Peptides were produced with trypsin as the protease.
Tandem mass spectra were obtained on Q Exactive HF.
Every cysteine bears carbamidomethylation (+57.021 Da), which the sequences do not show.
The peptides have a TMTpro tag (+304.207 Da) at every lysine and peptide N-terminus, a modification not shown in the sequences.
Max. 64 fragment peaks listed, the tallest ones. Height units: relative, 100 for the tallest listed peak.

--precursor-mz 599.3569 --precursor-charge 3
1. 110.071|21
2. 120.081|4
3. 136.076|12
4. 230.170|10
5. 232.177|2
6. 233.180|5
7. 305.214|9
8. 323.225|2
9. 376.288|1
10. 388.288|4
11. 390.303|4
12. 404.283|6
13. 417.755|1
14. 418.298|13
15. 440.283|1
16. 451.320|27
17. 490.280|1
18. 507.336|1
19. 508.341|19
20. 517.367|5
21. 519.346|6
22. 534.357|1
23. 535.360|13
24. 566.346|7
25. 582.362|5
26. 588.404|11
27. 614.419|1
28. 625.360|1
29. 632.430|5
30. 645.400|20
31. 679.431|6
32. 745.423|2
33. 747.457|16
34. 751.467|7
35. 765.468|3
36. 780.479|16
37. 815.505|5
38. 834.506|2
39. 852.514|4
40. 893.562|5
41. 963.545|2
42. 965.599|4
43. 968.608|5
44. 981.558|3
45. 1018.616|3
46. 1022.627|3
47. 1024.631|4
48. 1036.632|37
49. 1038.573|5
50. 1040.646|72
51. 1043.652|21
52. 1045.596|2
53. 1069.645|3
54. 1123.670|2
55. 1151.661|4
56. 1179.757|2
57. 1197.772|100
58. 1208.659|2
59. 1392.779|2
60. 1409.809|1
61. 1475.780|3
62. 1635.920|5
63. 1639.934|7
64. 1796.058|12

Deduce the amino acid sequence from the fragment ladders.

For the precursor at m/z 599.3569 in charge state 3+, the neutral mass is 1795.049 Da.

Starting from water plus a proton (19.018), the y series reads from the C-terminus:
y1 451.320: +432.302 = K(+304.21)
y2 508.341: +57.021 = G
y3 645.400: +137.059 = H
y5 815.505: +170.105 = a mass that would fit A + V, or G + L/I
y7 1045.596: +230.091 = a mass that would fit E + T, or M + V
y8 1208.659: +163.063 = Y
y10 1392.779: +184.120 = a mass that would fit A + L/I
Step from the final y ion to the whole peptide (MH+): 403.28 = V with the terminal +304.21

b series (read from the N-terminus; start 1.007, a proton):
b1 404.283: +403.276 = V with the terminal +304.21
b2 517.367: +113.084 = L/I
b3 588.404: +71.037 = A
b4 751.467: +163.063 = Y
b5 852.514: +101.047 = T
b6 981.558: +129.044 = E
b7 1038.573: +57.015 = G
b8 1151.661: +113.088 = L/I
What is left from the last b ion to MH+ less water: 626.38 = an open gap

Match = VLAYTEGLHGK, mass (calc.) = 1795.049 Da. The ladders do not distinguish L from I.

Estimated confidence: almost certain
Fragment assignments:
110.071 → imm H
136.076 → imm Y
305.214 → cleaved tag
376.288 → a1
404.283 → b1
451.320 → y1
508.341 → y2
517.367 → b2
588.404 → b3
645.400 → y3
751.467 → b4
815.505 → y5
834.506 → b5-H2O
852.514 → b5
963.545 → b6-H2O
981.558 → b6
1038.573 → b7
1045.596 → y7
1123.670 → a8
1151.661 → b8
1208.659 → y8
1392.779 → y10
1796.058 → precursor